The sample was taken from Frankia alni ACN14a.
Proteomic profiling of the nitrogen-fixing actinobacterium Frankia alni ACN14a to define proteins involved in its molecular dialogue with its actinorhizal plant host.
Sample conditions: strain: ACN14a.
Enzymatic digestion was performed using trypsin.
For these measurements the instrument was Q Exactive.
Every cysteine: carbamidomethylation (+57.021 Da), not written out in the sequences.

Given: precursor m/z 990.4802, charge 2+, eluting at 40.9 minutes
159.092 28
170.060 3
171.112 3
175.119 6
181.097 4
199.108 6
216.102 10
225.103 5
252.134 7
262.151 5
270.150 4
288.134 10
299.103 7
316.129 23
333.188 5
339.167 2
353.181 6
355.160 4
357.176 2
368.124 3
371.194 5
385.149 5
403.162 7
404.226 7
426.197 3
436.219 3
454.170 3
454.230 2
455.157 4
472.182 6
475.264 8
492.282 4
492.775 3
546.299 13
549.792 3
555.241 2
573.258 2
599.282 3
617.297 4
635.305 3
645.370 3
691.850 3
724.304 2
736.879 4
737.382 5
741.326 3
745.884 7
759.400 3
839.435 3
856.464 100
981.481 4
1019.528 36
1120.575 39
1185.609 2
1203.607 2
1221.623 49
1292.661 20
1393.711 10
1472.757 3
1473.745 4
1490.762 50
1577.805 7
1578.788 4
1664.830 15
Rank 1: WESSPTATTYPNVAAAASR
Estimated probability: 99%
PTMs: none | Calculated mass: 1978.9385 Da | Precursor error: +3.7 ppm | Intensity explained: 84% | Backbone bonds with an ion: 16 of 18 | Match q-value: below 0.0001 | Protein match: PPM-type phosphatase domain-containing protein (FRAAL6686, Q0RB79) | Position in protein: 192-210 | Residues whose order the peaks leave open: W1-E2, P11-N12
Interpreted peaks:
- immonium W, 159.09
- int VA, 171.11
- y1+, 175.12
- int PT-H2O, 181.10
- int PT, 199.11
- y2+, 262.15
- a2+, 288.13
- b2+, 316.13
- y3+, 333.19
- int SPTA, 357.18
- int PTAT, 371.19
- b3-H2O+, 385.15
- b3+, 403.16
- y4+, 404.23
- b4-H2O+, 472.18
- y5+, 475.26
- y6+, 546.30
- int PTATTY, 635.31
- y7+, 645.37
- y15-H2O++, 736.88
- y15-H2O++ isotope, 737.38
- b7-H2O+, 741.33
- y15++, 745.88
- y9-NH3+, 839.44
- y9+, 856.46
- parent-H2O++, 981.48
- y10+, 1019.53
- y11+, 1120.58
- y12-H2O+, 1203.61
- y12+, 1221.62
- y13+, 1292.66
- y14+, 1393.71
- y15-H2O+, 1472.76
- y15-NH3+, 1473.75
- y15+, 1490.76
- y16+, 1577.81
- y17+, 1664.83